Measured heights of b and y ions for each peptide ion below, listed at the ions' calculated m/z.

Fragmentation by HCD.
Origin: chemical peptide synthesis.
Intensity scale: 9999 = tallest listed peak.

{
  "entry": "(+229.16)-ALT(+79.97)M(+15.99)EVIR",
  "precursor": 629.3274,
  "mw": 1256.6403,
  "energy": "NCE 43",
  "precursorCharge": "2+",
  "ions": [[175.119, 9999, "y1"], [288.203, 1200, "y2"], [301.207, 5600, "b1"], [387.271, 2800, "y3"], [414.291, 2500, "b2"], [516.314, 1000, "y4"], [663.349, 200, "y5"]]
}

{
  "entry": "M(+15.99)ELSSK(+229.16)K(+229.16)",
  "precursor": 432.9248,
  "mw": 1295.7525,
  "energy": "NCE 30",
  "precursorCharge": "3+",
  "ions": [[277.085, 1200, "b2"], [367.270, 1000, "y2 2+"], [376.276, 1300, "y1"], [390.169, 600, "b3"], [410.786, 2500, "y3 2+"], [454.302, 9999, "y4 2+"], [510.845, 7201, "y5 2+"], [575.366, 1700, "y6 2+"]]
}

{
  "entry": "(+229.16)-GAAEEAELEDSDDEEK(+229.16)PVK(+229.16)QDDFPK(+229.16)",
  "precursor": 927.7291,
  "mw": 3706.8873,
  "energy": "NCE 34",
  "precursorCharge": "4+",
  "ions": [[120.081, 100, "imm F"], [287.192, 1700, "b1"], [358.229, 2400, "b2"], [376.276, 4299, "y1"], [429.266, 2700, "b3"], [473.328, 9999, "y2"], [558.308, 4299, "b4"], [620.397, 9599, "y3"], [630.387, 2400, "y10 3+"], [668.387, 1200, "y7 2+"], [673.401, 1200, "y11 3+"], [687.351, 7001, "b5"], [716.415, 3701, "y12 3+"], [735.424, 3899, "y4"], [754.758, 2500, "y13 3+"], [758.388, 5000, "b6"], [766.448, 4499, "y9 2+"], [793.100, 300, "y14 3+"], [822.111, 2400, "y15 3+"], [850.451, 1400, "y5"], [860.453, 1400, "y16 3+"], [887.431, 9398, "b7"], [903.467, 500, "y17 3+"], [910.802, 700, "b19 3+"], [941.162, 600, "y18 3+"], [945.077, 1100, "y10 2+"], [953.489, 600, "b20 3+"], [978.509, 1899, "y6"], [984.176, 300, "y19 3+"], [991.831, 1999, "b21 3+"], [1000.515, 2500, "b8"], [1007.855, 400, "y20 3+"], [1030.173, 3501, "b22 3+"], [1074.119, 700, "y12 2+"], [1079.196, 400, "b23 3+"], [1089.010, 1999, "b16 2+"], [1111.547, 400, "b24 3+"], [1117.562, 300, "y23 3+"], [1129.557, 2199, "b9"], [1131.633, 800, "y13 2+"], [1137.537, 400, "b17 2+"], [1187.071, 400, "b18 2+"], [1189.146, 300, "y14 2+"], [1232.662, 800, "y15 2+"], [1244.584, 4399, "b10"], [1290.176, 700, "y16 2+"], [1331.616, 600, "b11"], [1335.767, 700, "y7"], [1354.697, 700, "y17 2+"], [1411.239, 300, "y18 2+"], [1446.643, 1800, "b12"], [1475.760, 300, "y19 2+"], [1531.888, 1300, "y9"], [1544.756, 400, "b22 2+"], [1561.670, 2400, "b13"], [1690.713, 700, "b14"], [1819.755, 900, "b15"]]
}

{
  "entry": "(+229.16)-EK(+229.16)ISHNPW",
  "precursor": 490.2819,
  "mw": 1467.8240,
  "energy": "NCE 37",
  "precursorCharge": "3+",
  "ions": [[205.097, 2300, "y1"], [302.150, 9501, "y2"], [358.739, 1600, "b2 2+"], [359.213, 1200, "b1"], [415.281, 1999, "b3 2+"], [458.797, 9999, "b4 2+"], [527.326, 7699, "b5 2+"], [584.348, 6000, "b6 2+"], [632.874, 300, "b7 2+"], [716.471, 800, "b2"], [829.555, 800, "b3"], [916.587, 1800, "b4"]]
}

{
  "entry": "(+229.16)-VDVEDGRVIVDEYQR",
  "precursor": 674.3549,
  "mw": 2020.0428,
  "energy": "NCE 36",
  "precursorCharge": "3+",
  "ions": [[175.119, 2500, "y1"], [329.239, 800, "b1"], [444.266, 2600, "b2"], [466.241, 1000, "y3"], [500.767, 1000, "b7 2+"], [543.334, 800, "b3"], [550.301, 300, "b8 2+"], [589.320, 200, "y9 2+"], [595.283, 3000, "y4"], [606.843, 400, "b9 2+"], [617.831, 9999, "y10 2+"], [656.377, 500, "b10 2+"], [672.377, 1600, "b4"], [675.344, 1800, "y11 2+"], [710.310, 1000, "y5"], [713.891, 2700, "b11 2+"], [778.412, 1800, "b12 2+"], [787.404, 3798, "b5"], [789.400, 1500, "y13 2+"], [809.379, 1400, "y6"], [844.425, 300, "b6"], [846.913, 500, "y14 2+"], [859.944, 400, "b13 2+"], [922.463, 1000, "y7"], [923.973, 400, "b14 2+"], [1021.531, 800, "y8"]]
}

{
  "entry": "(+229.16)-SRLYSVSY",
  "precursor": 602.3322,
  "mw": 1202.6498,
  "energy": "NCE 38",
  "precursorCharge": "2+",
  "ions": [[182.081, 6899, "y1"], [269.113, 9999, "y2"], [375.229, 1300, "b4 2+"], [418.745, 5898, "b5 2+"], [468.279, 3899, "b6 2+"], [511.795, 7201, "b7 2+"], [749.451, 900, "b4"], [836.483, 2700, "b5"], [935.551, 1700, "b6"], [1022.583, 800, "b7"]]
}

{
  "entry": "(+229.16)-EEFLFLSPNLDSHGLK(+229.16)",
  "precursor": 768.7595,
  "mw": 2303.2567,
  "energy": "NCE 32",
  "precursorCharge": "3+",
  "ions": [[342.224, 3933, "y4 2+"], [359.213, 1011, "b1"], [376.276, 3259, "y1"], [385.740, 3371, "y5 2+"], [443.253, 1236, "y6 2+"], [488.255, 1236, "b2"], [489.360, 2023, "y2"], [499.795, 1461, "y7 2+"], [546.381, 9999, "y3"], [556.817, 449, "y8 2+"], [605.343, 8202, "y9 2+"], [635.324, 2023, "b3"], [648.859, 2810, "y10 2+"], [683.440, 2922, "y4"], [705.401, 562, "y11 2+"], [748.408, 5956, "b4"], [770.472, 2922, "y5"], [778.935, 562, "y12 2+"], [835.477, 225, "y13 2+"], [879.949, 787, "b13 2+"], [885.499, 3034, "y6"], [895.476, 6855, "b5"], [908.459, 1124, "b14 2+"], [965.001, 562, "b15 2+"], [973.533, 112, "y15 2+"], [998.583, 674, "y7"], [1008.560, 4606, "b6"], [1095.592, 5620, "b7"], [1112.626, 562, "y8"], [1192.645, 225, "b8"], [1209.679, 2023, "y9"], [1296.711, 787, "y10"], [1306.688, 562, "b9"], [1409.795, 225, "y11"], [1419.772, 225, "b10"], [1534.799, 787, "b11"], [1621.831, 562, "b12"]]
}

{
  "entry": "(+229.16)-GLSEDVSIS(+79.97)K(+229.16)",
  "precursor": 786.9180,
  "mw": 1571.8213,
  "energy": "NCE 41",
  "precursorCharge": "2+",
  "ions": [[287.192, 6601, "b1"], [376.276, 2400, "y1"], [400.276, 3000, "b2"], [487.308, 1999, "b3"], [616.350, 1600, "b4"], [731.377, 9999, "b5"], [830.446, 1300, "b6"], [917.478, 1100, "b7"]]
}